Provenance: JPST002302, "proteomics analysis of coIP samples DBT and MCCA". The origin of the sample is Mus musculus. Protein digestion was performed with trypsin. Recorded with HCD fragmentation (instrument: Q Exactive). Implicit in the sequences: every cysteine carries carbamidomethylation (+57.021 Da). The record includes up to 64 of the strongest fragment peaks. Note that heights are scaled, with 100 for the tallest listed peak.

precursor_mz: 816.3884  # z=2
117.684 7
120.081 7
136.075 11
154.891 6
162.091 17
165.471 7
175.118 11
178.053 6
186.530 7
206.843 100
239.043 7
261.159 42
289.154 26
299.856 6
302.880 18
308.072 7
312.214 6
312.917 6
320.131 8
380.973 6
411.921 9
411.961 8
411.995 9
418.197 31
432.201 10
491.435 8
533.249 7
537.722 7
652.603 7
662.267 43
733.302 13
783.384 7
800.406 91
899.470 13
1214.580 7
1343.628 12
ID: [+26.0157]-VYEEDAVPGLTPCR (confidence 0.90)
Modified residues: an acetaldehyde adduct on the N-terminus; Monoisotopic mass: 1630.7661 Da; Intensity explained: 55%; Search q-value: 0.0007; From protein: Cytochrome b-c1 complex subunit 1, mitochondrial (Uqcrc1, Q9CZ13); Position in protein: 256-269; Order not fixed by the main ion series: V1-Y2, E4-D5, P8-L10, P12-C13
Matched peaks:
800.406  y_7
662.267  b_5
261.159  a_2
418.197  b_3
289.154  b_2
733.302  b_6
899.470  y_8
1343.628  y_12
136.075  imm(Y)
175.118  y_1
432.201  y_3
783.384  y_7-NH3
533.249  y_4
1214.580  y_11